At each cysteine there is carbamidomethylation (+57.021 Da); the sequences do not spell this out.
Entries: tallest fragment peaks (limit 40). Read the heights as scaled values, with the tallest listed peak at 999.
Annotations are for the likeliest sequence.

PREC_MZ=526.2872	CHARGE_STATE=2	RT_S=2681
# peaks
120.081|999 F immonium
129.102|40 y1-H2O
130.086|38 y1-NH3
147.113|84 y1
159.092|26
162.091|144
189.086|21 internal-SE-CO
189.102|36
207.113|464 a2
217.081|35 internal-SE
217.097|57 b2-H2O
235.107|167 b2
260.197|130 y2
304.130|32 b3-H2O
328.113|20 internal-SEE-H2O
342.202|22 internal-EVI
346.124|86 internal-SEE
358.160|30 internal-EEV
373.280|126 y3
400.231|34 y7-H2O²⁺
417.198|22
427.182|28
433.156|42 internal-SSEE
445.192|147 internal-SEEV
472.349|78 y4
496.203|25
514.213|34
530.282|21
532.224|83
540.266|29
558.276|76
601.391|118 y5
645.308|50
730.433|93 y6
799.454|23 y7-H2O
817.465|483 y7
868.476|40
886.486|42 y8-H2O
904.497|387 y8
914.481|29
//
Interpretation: FSSEEVILK
Confidence: 0.99
Modifications: none | Theoretical neutral mass: 1050.5597 Da | Intensity explained: 86% | Organism: Homo sapiens

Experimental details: Taxon: Homo sapiens. Fragmentation mode: HCD.